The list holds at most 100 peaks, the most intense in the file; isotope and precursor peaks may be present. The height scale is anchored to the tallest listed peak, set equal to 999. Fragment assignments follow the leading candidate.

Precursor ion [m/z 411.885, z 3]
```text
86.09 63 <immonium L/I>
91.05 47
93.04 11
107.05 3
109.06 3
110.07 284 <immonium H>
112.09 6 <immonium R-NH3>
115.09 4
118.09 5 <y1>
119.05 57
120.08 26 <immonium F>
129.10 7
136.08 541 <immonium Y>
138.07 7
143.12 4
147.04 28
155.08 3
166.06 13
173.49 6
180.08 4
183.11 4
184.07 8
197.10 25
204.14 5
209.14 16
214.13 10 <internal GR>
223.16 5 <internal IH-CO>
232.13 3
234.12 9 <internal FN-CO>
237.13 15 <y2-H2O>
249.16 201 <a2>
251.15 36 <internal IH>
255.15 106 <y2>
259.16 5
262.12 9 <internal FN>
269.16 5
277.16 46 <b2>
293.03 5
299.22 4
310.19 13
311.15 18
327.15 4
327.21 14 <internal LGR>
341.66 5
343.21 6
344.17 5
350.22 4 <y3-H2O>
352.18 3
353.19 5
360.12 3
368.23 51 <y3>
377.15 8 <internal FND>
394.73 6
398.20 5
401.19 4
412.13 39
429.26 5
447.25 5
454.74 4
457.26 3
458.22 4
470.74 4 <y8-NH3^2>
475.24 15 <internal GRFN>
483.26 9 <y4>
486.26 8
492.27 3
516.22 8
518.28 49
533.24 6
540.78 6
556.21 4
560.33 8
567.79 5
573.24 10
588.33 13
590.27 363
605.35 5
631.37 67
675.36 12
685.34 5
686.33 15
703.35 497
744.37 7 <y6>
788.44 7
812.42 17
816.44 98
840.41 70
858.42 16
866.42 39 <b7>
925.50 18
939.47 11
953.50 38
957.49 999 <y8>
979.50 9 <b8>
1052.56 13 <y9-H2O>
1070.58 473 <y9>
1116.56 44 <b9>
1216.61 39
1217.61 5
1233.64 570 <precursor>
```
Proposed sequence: YLGRFNDIHV
Confidence in the match: very high
Next best: none found
PTMs: none
Theoretical neutral mass: 1232.6302 Da
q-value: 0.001
Organism: Homo sapiens
Neutral mass: 1232.633 Da
Order not fixed by the main ion series: G3-R4, F5-N6

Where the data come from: In terms of species, the sample is from Homo sapiens. Experimental condition: run type: fraction series; strain: SK-N-MC expressing HLA-A*02:01; material: cells; health: Ewing sarcoma; treatment: untreated; extract: HLA class I peptides (bb7.2 immunoprecipitation); fraction: 3. There was no protease digestion in this experiment. Note that the instrument was Orbitrap Fusion.